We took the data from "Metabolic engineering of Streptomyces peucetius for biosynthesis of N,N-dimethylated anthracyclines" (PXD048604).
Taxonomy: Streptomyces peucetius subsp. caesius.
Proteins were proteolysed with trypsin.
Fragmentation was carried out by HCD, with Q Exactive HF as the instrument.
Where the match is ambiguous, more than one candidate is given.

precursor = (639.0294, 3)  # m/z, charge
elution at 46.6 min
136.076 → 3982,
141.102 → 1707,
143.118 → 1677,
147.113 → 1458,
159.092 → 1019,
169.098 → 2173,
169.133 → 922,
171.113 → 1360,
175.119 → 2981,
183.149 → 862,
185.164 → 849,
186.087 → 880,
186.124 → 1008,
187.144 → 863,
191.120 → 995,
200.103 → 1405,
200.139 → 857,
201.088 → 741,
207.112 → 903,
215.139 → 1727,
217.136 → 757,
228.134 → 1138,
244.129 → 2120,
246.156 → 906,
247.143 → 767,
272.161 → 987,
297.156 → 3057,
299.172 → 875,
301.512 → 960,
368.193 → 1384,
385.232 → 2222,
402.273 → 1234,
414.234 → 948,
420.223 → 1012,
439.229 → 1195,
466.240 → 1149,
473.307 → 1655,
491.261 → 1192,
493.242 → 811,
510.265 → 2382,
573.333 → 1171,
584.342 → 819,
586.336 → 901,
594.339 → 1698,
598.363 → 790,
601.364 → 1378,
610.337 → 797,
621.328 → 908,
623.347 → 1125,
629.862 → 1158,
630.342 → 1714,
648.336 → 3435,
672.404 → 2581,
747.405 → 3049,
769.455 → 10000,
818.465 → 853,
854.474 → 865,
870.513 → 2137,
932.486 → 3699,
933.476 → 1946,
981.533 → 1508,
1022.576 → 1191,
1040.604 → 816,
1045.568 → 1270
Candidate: KGEVSFVQGLTPAQAAALK, 0.99
Chemical formula: C86H143N23O26
Precursor neutral mass: 1914.066 Da
Ion assignments: internal-GL-CO (143.118), y1 (147.113), b2-NH3 (169.098), internal-GL (171.113), internal-QG (186.087), b2 (186.124), internal-LT-CO (187.144), internal-AQ (200.103), internal-VQ-CO (200.139), internal-LT (215.139), internal-VQ (228.134), internal-FV (247.143), internal-GLT (272.161), b3-H2O (297.156), internal-QGL (299.172), internal-PAQA (368.193), y8++ (385.232), y4 (402.273), b4 (414.234), internal-PAQAA (439.229), y5 (473.307), internal-PAQAAA (510.265), y6-NH3 (584.342), y6 (601.364), b6 (648.336), y7 (672.404), b7 (747.405), y8 (769.455), y9 (870.513), b9 (932.486), y11 (1040.604), b10 (1045.568)